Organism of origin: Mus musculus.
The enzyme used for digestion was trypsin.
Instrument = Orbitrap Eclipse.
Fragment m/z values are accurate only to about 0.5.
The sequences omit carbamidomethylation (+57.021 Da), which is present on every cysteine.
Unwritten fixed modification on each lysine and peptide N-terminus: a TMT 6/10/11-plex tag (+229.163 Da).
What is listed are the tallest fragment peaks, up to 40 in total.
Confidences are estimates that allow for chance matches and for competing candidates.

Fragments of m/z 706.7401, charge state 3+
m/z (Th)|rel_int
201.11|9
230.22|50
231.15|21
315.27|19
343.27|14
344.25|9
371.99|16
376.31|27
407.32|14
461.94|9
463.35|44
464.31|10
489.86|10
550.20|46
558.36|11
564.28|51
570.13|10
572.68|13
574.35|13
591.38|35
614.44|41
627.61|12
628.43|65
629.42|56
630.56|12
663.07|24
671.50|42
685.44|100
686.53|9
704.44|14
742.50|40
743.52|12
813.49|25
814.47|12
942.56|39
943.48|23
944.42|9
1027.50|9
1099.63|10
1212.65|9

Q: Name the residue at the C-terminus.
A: Lysine, K.

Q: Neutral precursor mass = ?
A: M = (m/z − 1.00728) × 3 = 2117.198 Da.

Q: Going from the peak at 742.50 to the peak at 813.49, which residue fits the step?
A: A difference of 70.99 is observed; it matches alanine (A), residue mass 71.04.

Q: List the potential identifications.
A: QTVAIAELTEELQSK - firm, 99%

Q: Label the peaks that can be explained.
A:
463.35 → y2
742.50 → b5
942.56 → b7
591.38 → y3
376.31 → y1
813.49 → b6
943.48 → b7 isotope
371.99 → b5^2+
407.32 → b6^2+
704.44 → y4
574.35 → y3-17
814.47 → b6 isotope
743.52 → b5 isotope
558.36 → b3
464.31 → y2 isotope
570.13 → b9-18^2+

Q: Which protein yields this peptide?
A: cGMP-dependent protein kinase 2 (Prkg2, Q61410), residues 61 to 75.

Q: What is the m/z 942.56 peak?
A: m/z 942.56 represents b7, namely the first 7 residues (QTVAIAE), charge 1+.